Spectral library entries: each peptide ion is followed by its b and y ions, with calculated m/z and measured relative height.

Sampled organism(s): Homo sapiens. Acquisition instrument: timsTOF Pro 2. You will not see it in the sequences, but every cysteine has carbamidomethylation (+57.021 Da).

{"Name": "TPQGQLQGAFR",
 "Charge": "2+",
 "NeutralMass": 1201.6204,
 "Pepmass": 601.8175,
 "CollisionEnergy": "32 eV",
 "mz_array": [876.469,393.224,450.246,327.166,512.246,322.187,1004.527,578.305,819.447,625.330,691.389,384.188,753.389,1101.580],
 "intensity_array": [1.00,0.56,0.55,0.52,0.52,0.48,0.45,0.41,0.40,0.39,0.38,0.33,0.31,0.29],
 "annotation": ["y8","y3","y4","b3","b5","y2","y9","y5","y7","b6","y6","b4","b7","y10"]}

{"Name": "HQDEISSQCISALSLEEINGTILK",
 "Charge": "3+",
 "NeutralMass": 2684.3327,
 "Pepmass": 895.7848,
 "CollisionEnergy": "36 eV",
 "mz_array": [608.843,643.278,599.761,899.917,645.393,1085.432,744.419,510.194,797.342,543.219,623.278,1285.548,531.350,1016.562,710.310,925.401,373.281,1157.037,1216.678,758.477,964.439,474.329,1129.646,1329.762,1198.516,1356.585,887.520],
 "intensity_array": [1.00,0.80,0.76,0.64,0.63,0.62,0.60,0.59,0.56,0.54,0.52,0.52,0.46,0.46,0.42,0.40,0.39,0.38,0.38,0.35,0.31,0.29,0.27,0.26,0.23,0.10,0.04],
 "annotation": ["y11^2","b11^2","b10^2","b16^2","y6","b9","y14^2","b4","b7","b9^2","b5","b11","y5","y9","b6","b8","y3","b21^2","y11","y7","b17^2","y4","y10","y12","b10","b12","y8"]}

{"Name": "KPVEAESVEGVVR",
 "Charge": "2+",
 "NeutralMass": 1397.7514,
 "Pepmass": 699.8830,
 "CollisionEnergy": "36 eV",
 "mz_array": [525.303,654.346,969.489,1074.543,559.320,874.463,658.388,745.420,430.277,1173.611,1270.664,454.266,741.378,945.500],
 "intensity_array": [1.00,0.54,0.54,0.53,0.52,0.52,0.44,0.44,0.33,0.33,0.33,0.30,0.30,0.12],
 "annotation": ["b5","b6","b9","y10","y5","y8","y6","y7","y4","y11","y12","b4","b7","y9"]}

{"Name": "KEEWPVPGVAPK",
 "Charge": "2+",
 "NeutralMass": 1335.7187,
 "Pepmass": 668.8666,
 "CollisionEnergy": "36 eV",
 "mz_array": [471.293,667.414,1093.568,764.466,568.345,573.267,1022.531],
 "intensity_array": [1.00,0.90,0.79,0.67,0.66,0.57,0.25],
 "annotation": ["y5","y7","b10","y8","y6","b4","b9"]}

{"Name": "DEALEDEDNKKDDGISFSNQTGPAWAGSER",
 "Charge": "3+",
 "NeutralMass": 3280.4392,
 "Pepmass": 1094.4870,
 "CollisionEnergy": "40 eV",
 "mz_array": [429.198,437.214,316.114,1031.490,930.443,1253.546,705.331,917.337,448.215,1305.097],
 "intensity_array": [1.00,0.93,0.51,0.50,0.49,0.49,0.44,0.30,0.27,0.23],
 "annotation": ["b4","y8^2","b3","y10","y9","b23^2","y6","b8","y4","y24^2"]}

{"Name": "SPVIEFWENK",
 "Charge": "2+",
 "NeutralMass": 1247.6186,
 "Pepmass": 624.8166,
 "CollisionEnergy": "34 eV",
 "mz_array": [852.389,576.278,284.160,988.477,965.473,723.346,390.198,673.356,859.435,1064.541,1161.594],
 "intensity_array": [1.00,0.69,0.65,0.64,0.61,0.48,0.42,0.30,0.29,0.24,0.13],
 "annotation": ["y6","y4","b3","b8","y7","y5","y3","b6","b7","y8","y9"]}

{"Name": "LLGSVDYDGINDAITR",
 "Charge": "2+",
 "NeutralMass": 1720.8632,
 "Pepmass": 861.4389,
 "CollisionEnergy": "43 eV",
 "mz_array": [371.229,863.415,227.175,689.358,460.288,974.490,802.442,1147.563,1438.681,276.167,470.297,1033.520,1252.580,284.197,748.388,859.463,1608.786,575.315,1351.649,585.324,1495.702,1137.553],
 "intensity_array": [1.00,0.78,0.74,0.68,0.60,0.60,0.59,0.57,0.55,0.55,0.55,0.55,0.47,0.45,0.39,0.39,0.36,0.35,0.28,0.28,0.20,0.19],
 "annotation": ["b4","b8","b2","y6","y4","y9","y7","b11","y13","y2","b5","b10","y11","b3","b7","y8","y15","y5","y12","b6","y14","y10"]}

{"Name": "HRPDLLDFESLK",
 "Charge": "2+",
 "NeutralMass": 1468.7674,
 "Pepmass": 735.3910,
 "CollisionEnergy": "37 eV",
 "mz_array": [347.229,847.442,1176.615,506.247,732.415,623.340,738.367,1210.585,619.331,1123.553,964.535,994.510],
 "intensity_array": [1.00,0.96,0.86,0.81,0.66,0.60,0.56,0.50,0.50,0.49,0.48,0.40],
 "annotation": ["y3","b7","y10","b4","b6","y5","y6","b10","b5","b9","y8","b8"]}